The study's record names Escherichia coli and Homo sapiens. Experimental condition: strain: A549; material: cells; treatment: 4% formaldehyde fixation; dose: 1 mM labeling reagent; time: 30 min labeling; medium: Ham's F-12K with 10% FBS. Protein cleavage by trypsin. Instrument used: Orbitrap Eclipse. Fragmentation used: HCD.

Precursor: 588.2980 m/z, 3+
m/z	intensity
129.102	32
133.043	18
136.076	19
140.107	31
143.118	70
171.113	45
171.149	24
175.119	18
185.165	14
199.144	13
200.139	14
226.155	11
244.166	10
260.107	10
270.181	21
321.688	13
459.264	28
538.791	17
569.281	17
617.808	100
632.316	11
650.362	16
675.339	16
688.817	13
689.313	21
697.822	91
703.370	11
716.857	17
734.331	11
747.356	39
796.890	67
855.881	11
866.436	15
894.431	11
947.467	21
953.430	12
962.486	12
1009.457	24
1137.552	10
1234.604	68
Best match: AVVVC(+57.02)PKDEDYK(+56.03)QR - 65%
Observed mass: 1761.872 Da
Matched peaks:
175.12	y1
650.36	y4
894.43	y6
1009.46	y7
1137.55	y8
569.28	y8++
1234.60	y9
617.81	y9++
697.82	y10++
747.36	y11++
796.89	y12++
171.11	b2
270.18	b3
688.82	y10-H2O++
689.31	y10-NH3++
143.12	a2
171.15	internal VV-CO
199.14	internal VV
226.16	internal PK
260.11	internal VC(+57.02)
133.04	immonium C(cam)
136.08	immonium Y